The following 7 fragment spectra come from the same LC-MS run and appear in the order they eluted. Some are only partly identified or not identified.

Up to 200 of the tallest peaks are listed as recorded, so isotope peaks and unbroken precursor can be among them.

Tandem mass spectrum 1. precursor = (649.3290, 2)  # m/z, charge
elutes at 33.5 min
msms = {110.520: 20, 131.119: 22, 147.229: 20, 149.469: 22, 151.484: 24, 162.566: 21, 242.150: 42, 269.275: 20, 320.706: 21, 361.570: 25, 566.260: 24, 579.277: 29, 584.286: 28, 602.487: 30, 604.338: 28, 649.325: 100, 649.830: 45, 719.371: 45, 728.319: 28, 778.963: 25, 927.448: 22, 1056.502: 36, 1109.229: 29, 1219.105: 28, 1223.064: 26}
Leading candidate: LQEAHDAGTTVR (probable)
Precursor error: +0.9 ppm | Intensity explained: 46% | Measured neutral mass: 1296.643 Da | Residues the ladder does not order: L1-Q2, A4-H5, A7-R12
Ion assignments: 242.15 b2, 579.28 b5, 604.34 y6, 649.33 precursor 2+, 649.83 precursor 2+ iso1, 719.37 y7, 927.45 y9, 1056.50 y10

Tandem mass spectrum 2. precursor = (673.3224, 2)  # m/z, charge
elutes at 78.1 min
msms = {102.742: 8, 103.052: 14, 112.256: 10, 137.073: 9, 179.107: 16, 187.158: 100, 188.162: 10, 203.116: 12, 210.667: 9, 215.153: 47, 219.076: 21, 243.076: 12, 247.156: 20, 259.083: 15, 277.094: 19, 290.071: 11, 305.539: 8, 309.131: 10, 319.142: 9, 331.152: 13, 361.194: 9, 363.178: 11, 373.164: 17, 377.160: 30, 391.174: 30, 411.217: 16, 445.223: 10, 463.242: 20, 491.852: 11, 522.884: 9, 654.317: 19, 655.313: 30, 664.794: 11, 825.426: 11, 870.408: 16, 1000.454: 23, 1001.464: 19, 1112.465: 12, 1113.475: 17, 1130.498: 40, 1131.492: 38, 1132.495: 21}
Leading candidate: not identified
Measured neutral mass: 1344.630 Da

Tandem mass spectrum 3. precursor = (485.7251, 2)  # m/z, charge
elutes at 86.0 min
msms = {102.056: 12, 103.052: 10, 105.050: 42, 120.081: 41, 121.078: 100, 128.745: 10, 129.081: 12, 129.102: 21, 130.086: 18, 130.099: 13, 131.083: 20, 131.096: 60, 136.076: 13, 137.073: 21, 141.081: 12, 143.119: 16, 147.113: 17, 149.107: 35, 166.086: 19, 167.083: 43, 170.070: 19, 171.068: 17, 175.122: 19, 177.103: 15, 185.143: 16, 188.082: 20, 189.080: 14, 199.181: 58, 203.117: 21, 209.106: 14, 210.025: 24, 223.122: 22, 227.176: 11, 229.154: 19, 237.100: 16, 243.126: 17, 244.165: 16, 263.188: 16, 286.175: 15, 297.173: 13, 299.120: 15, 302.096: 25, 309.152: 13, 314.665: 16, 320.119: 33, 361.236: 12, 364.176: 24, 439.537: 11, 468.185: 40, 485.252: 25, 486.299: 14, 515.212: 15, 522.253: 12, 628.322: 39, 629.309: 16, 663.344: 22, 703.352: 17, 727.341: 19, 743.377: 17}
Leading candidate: unknown
Measured neutral mass: 969.436 Da

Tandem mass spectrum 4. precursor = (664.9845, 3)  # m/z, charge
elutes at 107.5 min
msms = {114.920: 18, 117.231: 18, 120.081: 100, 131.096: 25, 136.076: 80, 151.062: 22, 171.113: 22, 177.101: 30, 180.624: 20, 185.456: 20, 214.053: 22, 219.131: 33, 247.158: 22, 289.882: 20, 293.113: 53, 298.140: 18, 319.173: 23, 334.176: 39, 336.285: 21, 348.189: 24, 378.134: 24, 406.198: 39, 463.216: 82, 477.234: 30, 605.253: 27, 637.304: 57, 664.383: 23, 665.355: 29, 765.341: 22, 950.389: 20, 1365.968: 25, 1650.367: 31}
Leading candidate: unidentified
Measured neutral mass: 1991.932 Da

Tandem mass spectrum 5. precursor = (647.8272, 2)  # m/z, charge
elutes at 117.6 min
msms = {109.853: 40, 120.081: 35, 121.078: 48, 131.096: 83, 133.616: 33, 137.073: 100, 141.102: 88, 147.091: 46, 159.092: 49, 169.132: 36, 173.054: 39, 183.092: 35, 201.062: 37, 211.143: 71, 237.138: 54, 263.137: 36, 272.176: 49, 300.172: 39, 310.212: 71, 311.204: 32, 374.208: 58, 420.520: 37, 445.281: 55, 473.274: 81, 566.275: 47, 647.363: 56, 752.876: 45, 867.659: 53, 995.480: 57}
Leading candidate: no peptide assigned
Measured neutral mass: 1293.640 Da

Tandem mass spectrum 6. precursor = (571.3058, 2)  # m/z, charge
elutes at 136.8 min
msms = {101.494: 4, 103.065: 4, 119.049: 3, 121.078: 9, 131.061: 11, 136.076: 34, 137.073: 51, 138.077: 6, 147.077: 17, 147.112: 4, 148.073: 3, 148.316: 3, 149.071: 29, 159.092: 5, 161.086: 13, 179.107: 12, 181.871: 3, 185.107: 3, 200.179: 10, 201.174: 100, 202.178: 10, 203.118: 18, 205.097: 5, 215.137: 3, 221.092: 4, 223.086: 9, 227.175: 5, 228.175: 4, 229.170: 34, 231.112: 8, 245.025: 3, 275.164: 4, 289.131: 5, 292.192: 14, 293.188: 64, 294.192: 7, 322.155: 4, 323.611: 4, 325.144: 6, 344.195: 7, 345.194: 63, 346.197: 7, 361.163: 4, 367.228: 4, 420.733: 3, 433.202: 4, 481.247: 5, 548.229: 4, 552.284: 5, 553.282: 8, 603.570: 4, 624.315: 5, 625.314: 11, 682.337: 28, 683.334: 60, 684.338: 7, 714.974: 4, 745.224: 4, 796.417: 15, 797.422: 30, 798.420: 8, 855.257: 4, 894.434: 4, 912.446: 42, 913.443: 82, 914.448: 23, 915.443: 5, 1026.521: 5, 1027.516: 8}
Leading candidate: no peptide assigned
Measured neutral mass: 1140.597 Da

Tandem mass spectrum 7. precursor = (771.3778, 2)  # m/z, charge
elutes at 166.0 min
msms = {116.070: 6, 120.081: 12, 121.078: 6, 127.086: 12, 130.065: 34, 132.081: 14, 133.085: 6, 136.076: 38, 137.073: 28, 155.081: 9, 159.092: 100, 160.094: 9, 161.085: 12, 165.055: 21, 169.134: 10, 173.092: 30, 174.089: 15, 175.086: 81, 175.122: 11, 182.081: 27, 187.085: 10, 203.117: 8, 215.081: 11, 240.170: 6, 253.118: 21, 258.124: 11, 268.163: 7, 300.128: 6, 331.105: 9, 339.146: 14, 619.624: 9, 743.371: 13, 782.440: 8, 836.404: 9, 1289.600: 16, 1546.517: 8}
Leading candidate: no peptide assigned
Measured neutral mass: 1540.741 Da

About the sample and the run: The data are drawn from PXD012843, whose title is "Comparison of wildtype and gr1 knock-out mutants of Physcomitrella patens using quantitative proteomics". The sample was prepared from Physcomitrium patens. Conditions of this sample: material: protonema; treatment: low light; mixed genotypes: wild type background (plastid roGFP2 sensor line) and gr1 knockout. The peptides come from proteins digested with trypsin. Mass spectrometer: Q Exactive. Fragmentation method: HCD.